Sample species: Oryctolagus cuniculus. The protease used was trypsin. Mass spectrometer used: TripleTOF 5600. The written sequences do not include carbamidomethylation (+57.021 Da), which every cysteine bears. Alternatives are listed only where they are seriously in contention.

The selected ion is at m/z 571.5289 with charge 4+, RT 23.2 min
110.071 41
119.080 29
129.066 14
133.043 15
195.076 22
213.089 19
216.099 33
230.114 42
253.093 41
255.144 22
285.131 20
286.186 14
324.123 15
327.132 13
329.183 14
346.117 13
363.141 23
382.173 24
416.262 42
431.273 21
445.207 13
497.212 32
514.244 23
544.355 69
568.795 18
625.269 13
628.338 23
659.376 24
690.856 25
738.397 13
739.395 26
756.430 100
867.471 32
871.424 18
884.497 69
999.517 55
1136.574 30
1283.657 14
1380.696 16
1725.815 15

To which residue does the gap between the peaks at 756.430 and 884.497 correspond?
Gap: 128.067 | Match: glutamine (Q) | Residue mass: 128.059

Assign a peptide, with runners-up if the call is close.
1. TQTNLANCPFHDQPDLQRK (very high)

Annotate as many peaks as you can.
110.071 imm. H, 133.043 imm. C(cam), 213.089 b2-NH3, 216.099 TN internal, 230.114 b2, 253.093 HD internal, 286.186 y2-NH3, 329.183 TNL internal, 346.117 ANC internal, 431.273 y3, 445.207 b4, 497.212 PFHD internal, 514.244 y12(3+), 544.355 y4, 568.795 y9(2+), 625.269 PFHDQ internal, 659.376 y5, 690.856 y11(2+), 756.430 y6, 867.471 y7-NH3, 884.497 y7, 999.517 y8, 1136.574 y9, 1283.657 y10, 1380.696 y11, 1725.815 y14

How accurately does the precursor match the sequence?
Theoretical m/z 571.5288; mass error +0.1 ppm.